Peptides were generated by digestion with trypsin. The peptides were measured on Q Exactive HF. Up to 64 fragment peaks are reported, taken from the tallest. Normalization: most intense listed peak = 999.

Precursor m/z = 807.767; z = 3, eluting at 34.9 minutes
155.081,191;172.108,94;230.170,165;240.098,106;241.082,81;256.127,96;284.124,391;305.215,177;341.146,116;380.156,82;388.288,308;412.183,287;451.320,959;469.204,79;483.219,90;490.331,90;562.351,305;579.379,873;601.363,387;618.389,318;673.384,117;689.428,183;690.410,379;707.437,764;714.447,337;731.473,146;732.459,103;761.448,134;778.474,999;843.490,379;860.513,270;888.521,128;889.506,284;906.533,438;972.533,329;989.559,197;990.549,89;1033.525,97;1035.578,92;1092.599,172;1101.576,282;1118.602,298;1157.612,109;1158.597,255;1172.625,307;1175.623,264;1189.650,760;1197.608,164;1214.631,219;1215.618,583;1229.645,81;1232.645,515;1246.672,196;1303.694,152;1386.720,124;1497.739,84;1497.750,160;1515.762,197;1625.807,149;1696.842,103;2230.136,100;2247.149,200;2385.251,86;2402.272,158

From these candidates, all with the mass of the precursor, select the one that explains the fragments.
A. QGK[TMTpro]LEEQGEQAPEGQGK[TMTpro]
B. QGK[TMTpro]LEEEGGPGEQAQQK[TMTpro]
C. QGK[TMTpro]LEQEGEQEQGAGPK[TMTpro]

Which one? B, QGK[TMTpro]LEEEGGPGEQAQQK[TMTpro].

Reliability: 99%
Identified fragments: 155.081 = GP internal, 284.124 = PGE internal, 305.215 = tag ion, 341.146 = EGGP internal, 412.183 = PGEQ internal, 451.320 = y1, 483.219 = PGEQA internal, 490.331 = GK[TMTpro] internal, 562.351 = y2-17, 579.379 = y2, 601.363 = b3-17, 618.389 = b3, 689.428 = y3-18, 690.410 = y3-17, 707.437 = y3, 714.447 = b4-17, 731.473 = b4, 732.459 = GK[TMTpro]LE internal, 761.448 = y4-17, 778.474 = y4, 843.490 = b5-17, 860.513 = b5, 889.506 = y5-17, 906.533 = y5, 972.533 = b6-17, 989.559 = b6, 1035.578 = y6, 1092.599 = y7, 1101.576 = b7-17, 1118.602 = b7, 1157.612 = b8-18, 1158.597 = b8-17, 1172.625 = y8-17, 1175.623 = b8, 1189.650 = y8, 1214.631 = b9-18, 1215.618 = b9-17, 1229.645 = y9-17, 1232.645 = b9, 1246.672 = y9, 1303.694 = y10, 1386.720 = b11, 1497.750 = b12-18, 1515.762 = b12, 1625.807 = b13-18, 1696.842 = b14-18